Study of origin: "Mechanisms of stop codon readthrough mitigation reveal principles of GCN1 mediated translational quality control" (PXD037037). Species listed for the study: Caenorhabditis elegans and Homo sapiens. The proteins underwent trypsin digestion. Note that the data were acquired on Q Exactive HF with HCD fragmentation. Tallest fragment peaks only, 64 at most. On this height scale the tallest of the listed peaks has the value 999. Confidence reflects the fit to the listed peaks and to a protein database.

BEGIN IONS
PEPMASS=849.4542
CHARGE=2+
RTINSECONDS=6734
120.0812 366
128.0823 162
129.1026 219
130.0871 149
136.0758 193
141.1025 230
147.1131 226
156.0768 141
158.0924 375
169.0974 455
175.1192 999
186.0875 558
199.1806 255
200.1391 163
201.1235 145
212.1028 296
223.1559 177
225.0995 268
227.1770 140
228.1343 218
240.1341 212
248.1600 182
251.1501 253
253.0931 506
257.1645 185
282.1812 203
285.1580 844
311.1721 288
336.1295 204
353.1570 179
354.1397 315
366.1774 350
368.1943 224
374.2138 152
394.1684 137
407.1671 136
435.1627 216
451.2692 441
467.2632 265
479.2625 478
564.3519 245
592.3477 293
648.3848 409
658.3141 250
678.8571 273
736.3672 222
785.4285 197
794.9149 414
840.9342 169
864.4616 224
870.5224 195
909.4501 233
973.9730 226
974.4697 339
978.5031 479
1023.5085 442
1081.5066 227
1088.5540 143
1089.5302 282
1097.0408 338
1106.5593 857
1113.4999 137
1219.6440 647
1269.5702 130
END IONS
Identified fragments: 175.1192 is y1 +R, 648.3848 is y5, 864.4616 is y7 +TD, 978.5031 is y8 +N, 1106.5593 is y9 +Q, 1219.6440 is y10 +L, 678.8571 is y11++ +H, 736.3672 is y12++ +D, 227.1770 is b2 +LL, 479.2625 is b4 +DH, 592.3477 is b5 +L, 158.0924 is y1-NH3, 257.1645 is y2-NH3, 1088.5540 is y9-H2O, 1089.5302 is y9-NH3, 199.1806 is a2, 451.2692 is a4, 564.3519 is a5, 840.9342 is p-NH3++, 366.1774 is int(LDH), 120.0812 is immonium F
Sequences that fit:
  LLDHLQNTDNFLVR	0.99
Calculated monoisotopic mass: 1696.8897 Da | Error: +2.5 ppm | Bonds covered: 8 of 13 | Source protein: ATP-dependent RNA helicase (B0511.6, O61815) | Residues: 201-214 | Precursor neutral mass: 1696.894 Da | Residues the ladder does not order: T8-D9, N10-V13